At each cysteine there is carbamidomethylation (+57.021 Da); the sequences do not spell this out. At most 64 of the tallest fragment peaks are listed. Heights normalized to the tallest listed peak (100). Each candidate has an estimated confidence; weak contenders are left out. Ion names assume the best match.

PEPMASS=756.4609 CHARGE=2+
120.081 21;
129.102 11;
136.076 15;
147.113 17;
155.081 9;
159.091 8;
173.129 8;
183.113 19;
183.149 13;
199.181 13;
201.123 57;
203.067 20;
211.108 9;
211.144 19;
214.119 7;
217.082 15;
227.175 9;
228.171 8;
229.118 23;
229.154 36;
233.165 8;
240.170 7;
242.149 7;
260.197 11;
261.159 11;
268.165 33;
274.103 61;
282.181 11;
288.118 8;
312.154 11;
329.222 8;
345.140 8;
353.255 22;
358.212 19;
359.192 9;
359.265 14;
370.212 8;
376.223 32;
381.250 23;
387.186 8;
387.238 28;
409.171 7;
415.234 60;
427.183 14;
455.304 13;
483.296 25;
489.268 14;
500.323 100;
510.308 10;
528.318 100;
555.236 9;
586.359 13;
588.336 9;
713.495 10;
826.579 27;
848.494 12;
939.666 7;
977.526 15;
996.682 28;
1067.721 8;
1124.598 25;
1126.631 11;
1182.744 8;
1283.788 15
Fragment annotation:
  129.102 y1-H2O
  147.113 y1
  201.123 a2
  211.108 b2-H2O
  229.118 b2
  242.149 internal AGI
  260.197 y2
  288.118 internal TDA
  312.154 b3-H2O
  345.140 internal TDAG
  359.265 y3
  427.183 b4-H2O
  555.236 b6-H2O
  713.495 y6
  826.579 y7
  939.666 y8
  996.682 y9
  1067.721 y10
  1182.744 y11
  1283.788 y12
Possible identities:
1. EVTDAGILQLIVLK (confidence 90%)
Chemical formula: C69H122N16O21 | Mass error: +6.7 ppm | Explained intensity: 25% | Backbone bonds with an ion: 10 of 13 | From protein: ATP synthase subunit s, mitochondrial (PSYICH_LOCUS4002, A0A9P0CNF6) | Residues: 142-155 | Neutral mass: 1510.907 Da | Residues the ladder does not order: E1-V2, Q9-I11
Likely interfering peptide: SDAIFEFIVDQVK, 2+, precursor 755.89. Ions: b2 203.067, b3 274.103, b4 387.186, y4 489.268, y5 588.336, y8 977.526, y9 1124.598

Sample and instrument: Sampled organism(s): Psylliodes chrysocephalus. Sample details: material: whole body, adult females (pool of 4). Digestion: trypsin. Instrument: Q Exactive (fragmentation by HCD).